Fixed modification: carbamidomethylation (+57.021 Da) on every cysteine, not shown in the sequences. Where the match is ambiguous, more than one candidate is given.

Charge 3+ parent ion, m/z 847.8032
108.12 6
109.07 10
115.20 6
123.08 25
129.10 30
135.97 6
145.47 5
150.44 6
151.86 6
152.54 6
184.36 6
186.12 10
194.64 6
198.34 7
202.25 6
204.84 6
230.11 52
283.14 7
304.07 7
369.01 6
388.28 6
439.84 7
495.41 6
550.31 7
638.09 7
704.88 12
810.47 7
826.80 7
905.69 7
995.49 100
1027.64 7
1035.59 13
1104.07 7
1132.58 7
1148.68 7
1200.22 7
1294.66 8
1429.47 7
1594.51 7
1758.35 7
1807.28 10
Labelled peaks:
mz,ion
995.49,y8
1294.66,y11 +NGK
1035.59,b10
1148.68,b11 +I
283.14,internal-PGQ
Hits:
- VRLVPGQGEVIVNGKPGEIYFNR 0.60
Observed mass: 2540.388 Da

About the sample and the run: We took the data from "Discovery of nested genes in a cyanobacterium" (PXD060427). Source organism: Synechocystis sp. PCC 6803. Sample conditions: strain: PCC 6803; material: cells; genotype: wild type with plasmid pVZ322S expressing Slr1079-3xFLAG; treatment: bait: Slr1079-3xFLAG; time: 24 h after rhamnose induction; medium: CD medium (high-density cultivation); extract: anti-FLAG co-immunoprecipitation eluate. Protein digestion was performed with trypsin. Analysis was carried out on Q Exactive HF. Fragment peaks have been charge-reduced to 1+ wherever their charge could be determined.